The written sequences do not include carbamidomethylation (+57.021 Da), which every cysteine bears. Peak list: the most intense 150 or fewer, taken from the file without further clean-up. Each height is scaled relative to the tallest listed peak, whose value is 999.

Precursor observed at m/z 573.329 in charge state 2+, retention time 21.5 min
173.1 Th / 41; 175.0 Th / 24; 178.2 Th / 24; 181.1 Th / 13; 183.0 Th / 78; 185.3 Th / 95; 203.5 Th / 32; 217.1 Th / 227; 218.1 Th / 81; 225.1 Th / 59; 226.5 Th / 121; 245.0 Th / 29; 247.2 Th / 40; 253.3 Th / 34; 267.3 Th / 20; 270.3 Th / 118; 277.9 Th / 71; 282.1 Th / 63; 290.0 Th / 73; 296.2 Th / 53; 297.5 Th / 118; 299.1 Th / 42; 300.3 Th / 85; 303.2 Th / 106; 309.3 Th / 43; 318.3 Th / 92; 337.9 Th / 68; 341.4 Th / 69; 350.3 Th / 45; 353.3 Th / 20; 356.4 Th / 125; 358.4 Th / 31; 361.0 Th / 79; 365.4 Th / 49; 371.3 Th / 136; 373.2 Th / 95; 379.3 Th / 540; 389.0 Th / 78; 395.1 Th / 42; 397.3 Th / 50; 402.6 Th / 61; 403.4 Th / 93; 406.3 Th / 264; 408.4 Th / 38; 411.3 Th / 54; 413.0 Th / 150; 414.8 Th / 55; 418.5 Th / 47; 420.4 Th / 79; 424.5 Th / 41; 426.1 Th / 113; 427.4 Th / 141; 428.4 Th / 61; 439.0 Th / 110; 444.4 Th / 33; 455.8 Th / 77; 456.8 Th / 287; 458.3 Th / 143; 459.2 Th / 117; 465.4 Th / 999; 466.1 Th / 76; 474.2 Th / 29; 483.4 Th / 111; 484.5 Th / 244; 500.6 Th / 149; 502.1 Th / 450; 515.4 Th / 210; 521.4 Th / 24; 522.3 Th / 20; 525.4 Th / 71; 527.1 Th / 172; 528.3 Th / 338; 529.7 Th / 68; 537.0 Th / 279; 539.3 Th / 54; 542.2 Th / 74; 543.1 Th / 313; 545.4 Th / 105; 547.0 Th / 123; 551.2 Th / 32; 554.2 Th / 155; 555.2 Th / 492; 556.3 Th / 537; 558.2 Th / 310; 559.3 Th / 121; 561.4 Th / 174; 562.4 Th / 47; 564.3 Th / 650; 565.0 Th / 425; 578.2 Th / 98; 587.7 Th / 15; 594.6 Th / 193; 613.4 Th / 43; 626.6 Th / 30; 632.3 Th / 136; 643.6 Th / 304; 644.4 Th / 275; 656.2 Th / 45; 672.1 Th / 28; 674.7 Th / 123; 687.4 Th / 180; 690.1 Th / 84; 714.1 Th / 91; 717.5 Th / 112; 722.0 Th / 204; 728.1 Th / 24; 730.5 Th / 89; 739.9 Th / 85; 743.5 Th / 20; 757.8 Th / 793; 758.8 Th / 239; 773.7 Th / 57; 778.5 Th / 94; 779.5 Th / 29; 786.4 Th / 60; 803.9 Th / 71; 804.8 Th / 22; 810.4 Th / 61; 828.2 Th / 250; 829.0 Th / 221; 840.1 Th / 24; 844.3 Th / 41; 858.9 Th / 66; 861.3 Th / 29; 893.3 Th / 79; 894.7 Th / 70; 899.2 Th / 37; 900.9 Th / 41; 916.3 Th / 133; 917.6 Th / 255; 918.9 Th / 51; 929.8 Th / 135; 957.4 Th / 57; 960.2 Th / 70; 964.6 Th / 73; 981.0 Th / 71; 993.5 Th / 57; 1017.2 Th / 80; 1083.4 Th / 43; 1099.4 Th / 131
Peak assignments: y2 +KR (303.2) | y4 +IV (515.4) | y6 +LE (757.8) | y6^2 (379.3) | y8^2 +TA (465.4) | b2 +SE (217.1) | b3 +T (318.3) | b5 +AL (502.1) | b3-H2O (300.3) | b4-H2O (371.3) | b6-H2O (613.4) | precursor-H2O^2 (564.3) | y6 M+1 (758.8)
Candidate peptides:
1) SETALEIVKR 99%
Mods: none
Monoisotopic mass: 1144.6452 Da
Share of listed intensity explained: 26%
Protein's organism: Acetobacterium wieringae
Neutral mass: 1144.643 Da
Residues the ladder does not order: S1-E2, I7-V8, K9-R10

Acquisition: The study covers Acetobacterium wieringae and Anaerotignum neopropionicum DSM 3847. Conditions of this sample: strain: Acetobacterium wieringae strain JM + Anaerotignum neopropionicum DSM 3847; material: cell pellet; treatment: carbon monoxide with 20 mM acetate; medium: basal medium with 1 mM formate, 0.1 g/L yeast extract, 20 mM acetate, CO/N2/CO2 (50:30:20) headspace; time: day 15; extract: SDS lysate, in-gel trypsin digest; fraction: gel slice 1. Digested with trypsin. Mass spectrometer LTQ Orbitrap, fragmentation CID. Fragment m/z values are accurate only to about 0.5.